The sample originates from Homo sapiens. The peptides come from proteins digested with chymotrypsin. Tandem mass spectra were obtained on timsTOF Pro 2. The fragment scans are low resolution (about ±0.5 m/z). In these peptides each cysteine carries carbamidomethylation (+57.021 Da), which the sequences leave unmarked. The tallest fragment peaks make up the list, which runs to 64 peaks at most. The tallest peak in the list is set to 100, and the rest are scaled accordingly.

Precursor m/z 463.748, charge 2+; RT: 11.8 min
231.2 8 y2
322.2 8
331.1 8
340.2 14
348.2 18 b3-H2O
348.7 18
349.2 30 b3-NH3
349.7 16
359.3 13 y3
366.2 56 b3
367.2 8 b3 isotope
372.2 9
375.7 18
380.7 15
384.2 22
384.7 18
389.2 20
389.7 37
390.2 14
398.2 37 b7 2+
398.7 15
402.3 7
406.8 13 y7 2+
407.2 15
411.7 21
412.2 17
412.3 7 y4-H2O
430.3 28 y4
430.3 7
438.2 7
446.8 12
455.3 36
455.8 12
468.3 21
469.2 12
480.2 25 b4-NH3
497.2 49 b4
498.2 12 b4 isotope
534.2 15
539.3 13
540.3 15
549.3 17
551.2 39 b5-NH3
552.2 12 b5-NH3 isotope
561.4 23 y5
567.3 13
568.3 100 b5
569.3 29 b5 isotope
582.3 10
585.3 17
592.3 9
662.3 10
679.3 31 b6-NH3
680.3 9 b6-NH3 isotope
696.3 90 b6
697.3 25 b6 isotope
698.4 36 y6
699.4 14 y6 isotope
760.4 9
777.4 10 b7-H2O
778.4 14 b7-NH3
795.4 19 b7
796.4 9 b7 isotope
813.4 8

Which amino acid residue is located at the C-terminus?
Leucine or isoleucine, symbol L/I.

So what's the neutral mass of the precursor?
925.481 Da, i.e. (m/z − 1.00728) × 2.

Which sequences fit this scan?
{"NNHMAKVL": "very strong"}